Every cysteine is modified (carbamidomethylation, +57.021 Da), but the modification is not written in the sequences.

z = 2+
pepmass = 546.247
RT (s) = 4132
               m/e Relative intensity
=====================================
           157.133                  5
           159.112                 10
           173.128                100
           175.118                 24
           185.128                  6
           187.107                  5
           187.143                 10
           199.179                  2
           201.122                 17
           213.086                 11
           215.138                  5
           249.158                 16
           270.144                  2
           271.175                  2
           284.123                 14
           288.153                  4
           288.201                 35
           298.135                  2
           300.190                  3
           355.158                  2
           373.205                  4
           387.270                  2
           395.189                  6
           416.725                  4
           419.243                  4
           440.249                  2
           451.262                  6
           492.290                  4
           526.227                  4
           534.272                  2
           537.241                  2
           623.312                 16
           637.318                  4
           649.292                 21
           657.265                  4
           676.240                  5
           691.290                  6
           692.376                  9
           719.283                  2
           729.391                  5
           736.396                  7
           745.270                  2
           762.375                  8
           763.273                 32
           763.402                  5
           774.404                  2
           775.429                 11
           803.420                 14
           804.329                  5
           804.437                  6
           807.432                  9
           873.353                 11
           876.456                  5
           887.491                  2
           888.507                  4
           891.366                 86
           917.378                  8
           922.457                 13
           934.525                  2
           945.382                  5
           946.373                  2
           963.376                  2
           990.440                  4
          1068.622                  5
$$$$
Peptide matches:
#1 TVSFMMPEK plus a sodium ion in place of a proton (+21.982 Da), site not determined, 90%
Precursor neutral mass: 1090.479 Da
Fragment assignments: 298.135 (y2 +E[+21.9819]K); 395.189 (y3 +P); 526.227 (y4 +M); 657.265 (y5 +M); 804.329 (y6 +F); 891.366 (y7 +S); 990.440 (y8 +V); 201.122 (b2 +TV); 288.153 (b3 +S); 945.382 (b8); 873.353 (y7-H2O); 270.144 (b3-H2O); 173.128 (a2); 917.378 (a8); 537.241 (precursor-H2O 2+)

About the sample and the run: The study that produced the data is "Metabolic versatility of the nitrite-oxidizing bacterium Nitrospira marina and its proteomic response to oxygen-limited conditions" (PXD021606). Sample from Nitrospira marina Nb-295. Recorded for this sample: strain: Nb-295; material: cells. Proteolysis was carried out with trypsin. The data come from Q Exactive.